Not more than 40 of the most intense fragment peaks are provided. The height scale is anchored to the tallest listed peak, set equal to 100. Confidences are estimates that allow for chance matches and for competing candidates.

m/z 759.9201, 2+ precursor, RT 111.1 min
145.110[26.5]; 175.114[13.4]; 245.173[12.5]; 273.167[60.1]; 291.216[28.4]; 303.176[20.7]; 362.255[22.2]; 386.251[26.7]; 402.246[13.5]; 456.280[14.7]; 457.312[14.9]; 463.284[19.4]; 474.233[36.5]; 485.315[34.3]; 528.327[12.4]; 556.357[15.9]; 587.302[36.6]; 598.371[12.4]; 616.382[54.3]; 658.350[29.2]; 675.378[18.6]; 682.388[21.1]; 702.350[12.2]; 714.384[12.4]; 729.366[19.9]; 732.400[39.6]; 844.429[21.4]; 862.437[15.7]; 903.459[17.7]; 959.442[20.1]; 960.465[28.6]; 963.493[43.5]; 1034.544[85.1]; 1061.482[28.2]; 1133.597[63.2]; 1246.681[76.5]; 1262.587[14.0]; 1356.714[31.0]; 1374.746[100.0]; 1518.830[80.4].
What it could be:
1. [iTRAQ4plex]-QLVATMDTLVAGR	0.99
Mods: an iTRAQ 4-plex tag on the N-terminus
Elemental formula: C62[13C]3H115N18[15N]O20S
Precursor mass error: -6.6 ppm
Bond coverage: 8 of 12
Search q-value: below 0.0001
Precursor neutral mass: 1517.826 Da
Stretches of unproven order: M6-D7, T8-L9, A11-R13
Fragment assignments:
- 145.110: whole tag
- 245.173: a1
- 273.167: b1
- 303.176: y3
- 386.251: b2
- 402.246: y4
- 485.315: b3
- 556.357: b4
- 598.371: y6-H2O
- 616.382: y6
- 714.384: y7-NH3
- 844.429: y8-H2O
- 862.437: y8
- 903.459: b7
- 963.493: y9
- 1034.544: y10
- 1133.597: y11
- 1246.681: y12

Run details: The sample is from Acidithiobacillus ferrooxidans ATCC 53993. The sample: strain: ATCC 53993; material: cells; itraq mix: control (114), adapted to 100 mM CdSO4 (115), 60 min shock in 75 mM CdSO4 (116). The peptides result from digestion with trypsin. Instrument | TripleTOF 5600.